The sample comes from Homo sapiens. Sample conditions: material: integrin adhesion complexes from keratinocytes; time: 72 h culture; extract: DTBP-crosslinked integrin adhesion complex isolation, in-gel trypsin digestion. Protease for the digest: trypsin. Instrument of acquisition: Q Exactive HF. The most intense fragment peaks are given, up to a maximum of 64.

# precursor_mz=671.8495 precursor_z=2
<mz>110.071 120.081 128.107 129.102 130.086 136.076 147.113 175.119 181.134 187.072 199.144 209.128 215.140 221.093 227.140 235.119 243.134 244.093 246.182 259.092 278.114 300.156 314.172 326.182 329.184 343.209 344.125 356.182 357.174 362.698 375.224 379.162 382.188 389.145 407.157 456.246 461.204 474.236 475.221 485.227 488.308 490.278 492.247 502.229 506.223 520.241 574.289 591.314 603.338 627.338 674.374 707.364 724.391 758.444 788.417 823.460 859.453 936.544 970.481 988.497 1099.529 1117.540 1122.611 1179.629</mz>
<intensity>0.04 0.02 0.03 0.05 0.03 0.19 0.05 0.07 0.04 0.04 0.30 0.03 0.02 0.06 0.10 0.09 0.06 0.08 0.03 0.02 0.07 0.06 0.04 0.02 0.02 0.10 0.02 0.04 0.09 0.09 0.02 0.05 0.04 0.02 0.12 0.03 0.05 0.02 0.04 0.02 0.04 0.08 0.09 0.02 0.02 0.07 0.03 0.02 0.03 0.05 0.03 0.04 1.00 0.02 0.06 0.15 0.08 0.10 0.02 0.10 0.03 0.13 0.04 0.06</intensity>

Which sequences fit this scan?
YGGELVPHFPAR
Confidence in the match: 0.99

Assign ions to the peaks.
immonium H	110.071
immonium F	120.081
immonium Y	136.076
y1	175.119
internal GE	187.072
internal EL-28	215.140
b2	221.093
internal PH	235.119
internal EL	243.134
internal GGE	244.093
b3	278.114
internal GEL	300.156
y3-17	326.182
y3	343.209
y6^2	362.698
a4	379.162
internal PHF	382.188
b4-18	389.145
b4	407.157
y4	490.278
a5	492.247
b5-18	502.229
b5	520.241
y5	627.338
y6-17	707.364
y6	724.391
y7	823.460
y8	936.544
y10	1122.611
y11	1179.629

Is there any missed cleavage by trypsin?
No missed sites.